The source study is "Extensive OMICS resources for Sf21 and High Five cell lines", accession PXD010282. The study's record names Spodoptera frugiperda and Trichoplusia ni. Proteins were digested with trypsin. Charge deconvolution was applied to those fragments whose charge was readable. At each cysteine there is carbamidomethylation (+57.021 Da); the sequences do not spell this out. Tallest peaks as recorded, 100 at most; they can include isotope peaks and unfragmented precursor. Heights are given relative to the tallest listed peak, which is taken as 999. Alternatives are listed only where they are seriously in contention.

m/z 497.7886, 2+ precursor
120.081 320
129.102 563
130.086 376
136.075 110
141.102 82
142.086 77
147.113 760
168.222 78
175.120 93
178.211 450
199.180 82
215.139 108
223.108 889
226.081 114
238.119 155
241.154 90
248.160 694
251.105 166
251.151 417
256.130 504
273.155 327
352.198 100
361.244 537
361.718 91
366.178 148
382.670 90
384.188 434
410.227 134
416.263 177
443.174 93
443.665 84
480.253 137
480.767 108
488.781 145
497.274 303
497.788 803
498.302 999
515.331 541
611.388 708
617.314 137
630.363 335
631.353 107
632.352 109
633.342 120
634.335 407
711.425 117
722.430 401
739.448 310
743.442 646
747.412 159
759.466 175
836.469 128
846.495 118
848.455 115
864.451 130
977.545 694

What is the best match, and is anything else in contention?
(+27.99)-LNQLHLTK [0.85]

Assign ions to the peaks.
y1-18 (129.102); y1-17 (130.086); b1 (142.086); y1 (147.113); int. LT (215.139); b2-18 (238.119); y2 (248.160); int. LH (251.151); b2 (256.130); int. HLT (352.198); y3 (361.244); y6-17^2 (361.718); b3-18 (366.178); b3 (384.188); precursor-18^2 (488.781); precursor^2 (497.788); y5 (611.388); b5 (634.335); y6 (739.448); b6 (747.412); y7-17 (836.469); b7 (848.455)

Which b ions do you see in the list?
b1, b2, b3, b5, b6 and b7.

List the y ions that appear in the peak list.
y1, y2, y3, y5 and y6.

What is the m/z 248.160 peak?
The signal at m/z 248.160 is annotated y2: the last 2 residues (TK), charge 1+.

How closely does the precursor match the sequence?
Referenced to the computed m/z of 497.7876, the error is +1.9 ppm.